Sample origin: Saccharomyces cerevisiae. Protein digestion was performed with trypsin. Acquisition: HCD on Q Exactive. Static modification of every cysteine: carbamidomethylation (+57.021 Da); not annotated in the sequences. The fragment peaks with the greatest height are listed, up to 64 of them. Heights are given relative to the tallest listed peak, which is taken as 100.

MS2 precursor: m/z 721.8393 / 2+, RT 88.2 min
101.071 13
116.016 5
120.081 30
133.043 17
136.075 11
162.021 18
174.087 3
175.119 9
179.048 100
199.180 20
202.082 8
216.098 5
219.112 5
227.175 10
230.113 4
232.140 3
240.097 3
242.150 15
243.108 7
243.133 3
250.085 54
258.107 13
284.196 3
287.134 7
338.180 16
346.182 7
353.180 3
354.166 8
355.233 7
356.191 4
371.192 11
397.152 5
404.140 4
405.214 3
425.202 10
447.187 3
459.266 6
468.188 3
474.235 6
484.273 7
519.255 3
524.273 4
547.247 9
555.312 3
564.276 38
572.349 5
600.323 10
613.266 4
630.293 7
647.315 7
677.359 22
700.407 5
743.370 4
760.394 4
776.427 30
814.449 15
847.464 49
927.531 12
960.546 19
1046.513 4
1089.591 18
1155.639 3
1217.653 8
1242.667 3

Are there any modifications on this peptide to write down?
The answer is no.

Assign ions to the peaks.
179.048 y1 +C | 250.085 y2 +A | 397.152 y3 +F | 468.188 y4 +A | 242.150 b3 +AGL | 405.214 b4 +Y | 519.255 b5 +N | 647.315 b6 +Q | 760.394 b7 +I | 1046.513 b10 +SQA | 630.293 b6-NH3 | 743.370 b7-NH3 | 101.071 a2 | 287.134 int(SQA) | 356.191 int(NQI) | 120.081 imm. F | 133.043 imm. C(cam) | 136.075 imm. Y

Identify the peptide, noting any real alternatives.
1) AGLYNQISQAFAC [99%]

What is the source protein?
GMP synthase [glutamine-hydrolyzing] (GUA1, P38625), residues 438 to 450.

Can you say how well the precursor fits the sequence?
From the calculated m/z, 721.8403, an error of -1.4 ppm follows.